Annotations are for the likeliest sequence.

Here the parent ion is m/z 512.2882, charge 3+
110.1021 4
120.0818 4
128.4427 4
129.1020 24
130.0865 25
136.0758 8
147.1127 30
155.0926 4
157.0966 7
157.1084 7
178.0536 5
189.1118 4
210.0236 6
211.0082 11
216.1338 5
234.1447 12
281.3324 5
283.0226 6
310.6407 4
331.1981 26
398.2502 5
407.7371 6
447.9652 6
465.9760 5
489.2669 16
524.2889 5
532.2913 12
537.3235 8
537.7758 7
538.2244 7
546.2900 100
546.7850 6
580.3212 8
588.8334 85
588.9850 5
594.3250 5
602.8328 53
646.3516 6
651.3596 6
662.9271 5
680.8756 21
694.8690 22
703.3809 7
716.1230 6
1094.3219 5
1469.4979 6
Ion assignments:
147.1127  y1 +K
234.1447  y2 +S
331.1981  y3 +P
398.2502  b3 +RQL
407.7371  b6++ +RPY
489.2669  b7++ +Y
546.2900  b8++ +N
602.8328  b9++ +L
651.3596  b10++ +P
694.8690  b11++ +S
129.1020  y1-H2O
130.0865  y1-NH3
216.1338  y2-H2O
157.0966  y3-H2O++
703.3809  y6-H2O
680.8756  y11-H2O++
537.3235  b4-NH3
537.7758  b8-NH3++
594.3250  b9-NH3++
136.0758  imm Y
Peptide: RQLRPYYNLPSK
Match probability: 99%
Error: +0.8 ppm
Bonds covered: 7 of 11
Observed mass: 1533.843 Da

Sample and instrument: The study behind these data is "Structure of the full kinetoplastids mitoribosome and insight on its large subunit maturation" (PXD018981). The study's record names Leishmania tarentolae and Trypanosoma cruzi cruzi. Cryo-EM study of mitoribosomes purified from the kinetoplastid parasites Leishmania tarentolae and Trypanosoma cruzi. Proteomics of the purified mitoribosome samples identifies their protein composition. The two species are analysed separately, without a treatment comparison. Proteins precipitated in cold ammonium acetate/methanol, digested with trypsin, analysed by nanoLC-MS/MS on a Q Exactive Plus with EASY-nanoLC 1000, label-free. Protein cleavage by trypsin.